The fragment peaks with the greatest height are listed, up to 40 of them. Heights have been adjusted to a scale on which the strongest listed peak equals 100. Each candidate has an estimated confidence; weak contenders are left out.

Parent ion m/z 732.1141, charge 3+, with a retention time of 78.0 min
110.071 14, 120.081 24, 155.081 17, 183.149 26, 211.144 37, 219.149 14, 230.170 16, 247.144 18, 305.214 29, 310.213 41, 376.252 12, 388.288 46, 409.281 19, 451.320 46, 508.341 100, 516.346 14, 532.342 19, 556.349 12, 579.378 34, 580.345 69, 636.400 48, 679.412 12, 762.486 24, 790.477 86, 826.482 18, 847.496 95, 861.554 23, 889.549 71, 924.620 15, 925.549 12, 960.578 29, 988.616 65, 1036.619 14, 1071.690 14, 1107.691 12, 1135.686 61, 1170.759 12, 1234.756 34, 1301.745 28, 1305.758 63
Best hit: M(+15.99)K(+304.21)PLVVFVLGGPGAGK(+304.21) 98%
PTMs: oxidation on M1, a TMTpro tag on K2 and a TMTpro tag on K16 | Precursor mass error: +0.0 ppm | Share of listed intensity explained: 81% | Bond coverage: 11 of 15 | Protein match: UMP-CMP kinase (Cmpk1, Q4KM73) | Position in protein: 1-16 | Neutral mass: 2193.320 Da | Residues whose order the peaks leave open: M1-K2, P3-L4, G10-P12
Ion assignments: y2 508.341, y7 847.496, b4 790.477, b5 889.549, b2 580.345, b6 988.616, b7 1135.686, y4 636.400, y1 451.320, int(PLV) 310.213, int(PL) 211.144, y3 579.378, b8 1234.756, y8 960.578, cleaved tag 305.214, int(PL-28) 183.149, immonium F 120.081, a4 762.486, a5 861.554, int(PLVV) 409.281, int(VF) 247.144, int(GP) 155.081, b6-64 924.620, b7-64 1071.690, int(VF-28) 219.149, b2-64 516.346, int(PLVVF) 556.349, a7 1107.691, b8-64 1170.759

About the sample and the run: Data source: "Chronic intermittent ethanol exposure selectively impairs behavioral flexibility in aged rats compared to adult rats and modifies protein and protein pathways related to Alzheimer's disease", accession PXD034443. Origin (species): Rattus norvegicus. Sample details: material: hippocampus; time: young adult (8 weeks old at start); tmt mix: ethanol gavage and water gavage rats; fraction: 24. Protein digestion was performed with trypsin. MS instrument: Q Exactive HF.